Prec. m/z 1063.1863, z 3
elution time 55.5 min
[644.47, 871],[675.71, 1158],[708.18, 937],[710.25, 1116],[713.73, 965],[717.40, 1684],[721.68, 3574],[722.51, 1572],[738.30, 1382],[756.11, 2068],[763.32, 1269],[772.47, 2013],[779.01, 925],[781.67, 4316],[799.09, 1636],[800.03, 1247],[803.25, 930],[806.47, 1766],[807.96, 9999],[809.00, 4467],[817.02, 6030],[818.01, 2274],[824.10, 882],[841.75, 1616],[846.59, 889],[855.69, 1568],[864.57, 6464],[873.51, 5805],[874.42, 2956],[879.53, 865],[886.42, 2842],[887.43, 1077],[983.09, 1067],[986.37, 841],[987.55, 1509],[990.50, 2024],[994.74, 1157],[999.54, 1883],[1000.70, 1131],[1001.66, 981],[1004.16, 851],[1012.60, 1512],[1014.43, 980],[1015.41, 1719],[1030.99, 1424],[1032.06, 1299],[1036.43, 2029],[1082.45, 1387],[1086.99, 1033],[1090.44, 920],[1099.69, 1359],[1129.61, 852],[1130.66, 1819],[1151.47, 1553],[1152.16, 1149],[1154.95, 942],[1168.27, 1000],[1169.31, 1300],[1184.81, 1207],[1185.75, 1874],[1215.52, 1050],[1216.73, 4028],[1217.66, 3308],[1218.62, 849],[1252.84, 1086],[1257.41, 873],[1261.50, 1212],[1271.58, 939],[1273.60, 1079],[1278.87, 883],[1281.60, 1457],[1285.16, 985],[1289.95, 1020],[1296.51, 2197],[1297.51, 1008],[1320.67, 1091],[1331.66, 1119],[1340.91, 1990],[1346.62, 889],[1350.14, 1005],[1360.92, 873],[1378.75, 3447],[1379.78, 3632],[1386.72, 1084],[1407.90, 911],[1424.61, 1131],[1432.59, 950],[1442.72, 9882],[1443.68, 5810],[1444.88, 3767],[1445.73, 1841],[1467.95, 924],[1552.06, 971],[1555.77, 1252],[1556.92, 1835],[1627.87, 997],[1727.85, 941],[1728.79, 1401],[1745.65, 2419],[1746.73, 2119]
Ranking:
1) (ac)-ENGFEHPSEVQHQALPQAM(ox)LGADILAQAK - long shot, 30%
Measured neutral mass: 3186.537 Da
Marked peaks: 717.40 b12^2+ | 721.68 y14^2+ | 807.96 b14-H2O^2+ | 817.02 b14^2+ | 864.57 b15-H2O^2+ | 873.51 b15^2+ | 886.42 y9 | 887.43 y9 13C | 999.54 y10 | 1000.70 y10 13C | 1151.47 b20^2+ or b10-NH3 | 1168.27 y22^2+ | 1215.52 b22^2+ | 1216.73 y23^2+ | 1285.16 y24^2+ | 1296.51 b11 | 1297.51 b11 13C | 1350.14 y25^2+ | 1442.72 y14 | 1443.68 y14 13C | 1555.77 y15 | 1745.65 b15 | 1746.73 b15 13C

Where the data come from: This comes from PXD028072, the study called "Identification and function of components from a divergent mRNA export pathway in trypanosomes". The analysed material came from Trypanosoma cruzi Dm28c. The study looks for protein interactors of the mRNA export factors TcSub2 and TceIF4AIII in Trypanosoma cruzi, to find new parts of the trypanosome mRNA maturation and export machinery. Each bait purification is paired with a wild-type control purification. Recorded for this sample: strain: Dm28c; treatment: pull-down bait TcSub2. The protease here was trypsin. Spectrometer: LTQ Orbitrap XL ETD. The fragment scans are low resolution (about ±0.5 m/z).